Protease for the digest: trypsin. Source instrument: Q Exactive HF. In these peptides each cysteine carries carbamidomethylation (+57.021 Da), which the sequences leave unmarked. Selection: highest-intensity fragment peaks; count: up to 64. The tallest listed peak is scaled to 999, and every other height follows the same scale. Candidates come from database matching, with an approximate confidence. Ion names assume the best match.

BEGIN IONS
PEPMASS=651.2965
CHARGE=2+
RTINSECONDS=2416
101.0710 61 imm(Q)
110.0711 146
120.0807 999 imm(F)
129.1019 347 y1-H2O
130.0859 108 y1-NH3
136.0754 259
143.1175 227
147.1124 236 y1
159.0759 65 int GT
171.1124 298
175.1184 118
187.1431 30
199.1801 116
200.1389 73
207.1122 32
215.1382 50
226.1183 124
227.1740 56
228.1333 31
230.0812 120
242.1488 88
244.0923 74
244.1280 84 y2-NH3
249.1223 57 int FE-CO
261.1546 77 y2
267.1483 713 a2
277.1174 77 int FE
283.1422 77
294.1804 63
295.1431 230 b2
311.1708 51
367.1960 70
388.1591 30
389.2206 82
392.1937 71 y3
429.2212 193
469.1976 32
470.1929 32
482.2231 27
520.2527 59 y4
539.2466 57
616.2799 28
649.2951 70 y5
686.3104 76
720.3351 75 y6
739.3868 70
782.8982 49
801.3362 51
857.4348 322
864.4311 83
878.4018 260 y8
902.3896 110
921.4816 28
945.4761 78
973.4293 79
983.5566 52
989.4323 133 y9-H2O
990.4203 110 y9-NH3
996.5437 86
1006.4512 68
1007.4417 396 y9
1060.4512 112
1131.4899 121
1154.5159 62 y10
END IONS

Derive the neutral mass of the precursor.
1300.578 Da, where the mass equals 2 times (m/z − 1.00728).

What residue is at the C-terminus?
It is lysine (K).

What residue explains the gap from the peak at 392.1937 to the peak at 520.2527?
The match is glutamine (Q): gap 128.0590, residue mass 128.0586.

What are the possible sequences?
* FFEGTAEQMNK: almost certain, 99%